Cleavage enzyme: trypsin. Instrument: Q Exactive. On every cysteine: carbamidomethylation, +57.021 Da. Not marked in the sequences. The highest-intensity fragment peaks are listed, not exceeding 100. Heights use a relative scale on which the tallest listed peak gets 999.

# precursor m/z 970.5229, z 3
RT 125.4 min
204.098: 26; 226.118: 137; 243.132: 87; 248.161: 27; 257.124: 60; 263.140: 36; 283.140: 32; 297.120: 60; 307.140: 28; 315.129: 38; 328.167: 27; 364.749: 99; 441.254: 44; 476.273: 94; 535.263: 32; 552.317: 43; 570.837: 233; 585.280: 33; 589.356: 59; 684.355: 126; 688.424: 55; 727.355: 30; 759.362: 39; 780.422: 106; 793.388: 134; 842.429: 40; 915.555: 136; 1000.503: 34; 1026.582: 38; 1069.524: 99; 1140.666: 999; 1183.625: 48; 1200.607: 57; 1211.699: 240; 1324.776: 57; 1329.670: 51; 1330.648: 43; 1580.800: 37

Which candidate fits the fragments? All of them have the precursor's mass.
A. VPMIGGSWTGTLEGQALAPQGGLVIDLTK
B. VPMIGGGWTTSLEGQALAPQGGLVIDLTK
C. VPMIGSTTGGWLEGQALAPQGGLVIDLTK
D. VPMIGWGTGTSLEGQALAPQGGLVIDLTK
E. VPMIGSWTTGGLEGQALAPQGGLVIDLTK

Option: D; peptide: VPMIGWGTGTSLEGQALAPQGGLVIDLTK.

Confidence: almost certain
Annotated peaks: y11+ at 1140.666, y12+ at 1211.699, y11++ at 570.837, internal PQ at 226.118, y9+ at 915.555, b6+ at 684.355, b11-H2O+ at 1069.524, y4+ at 476.273, internal LE at 243.132, internal EGQ-H2O at 297.120, internal GQA at 257.124, y5+ at 589.356, b12+ at 1200.607, y13+ at 1324.776, y6+ at 688.424, b13+ at 1329.670, b4+ at 441.254, internal PQGGLV at 552.317, b8+ at 842.429, internal EGQ at 315.129, y10-NH3+ at 1026.582, b10+ at 1000.503, internal PQG at 283.140, b3+ at 328.167, y2+ at 248.161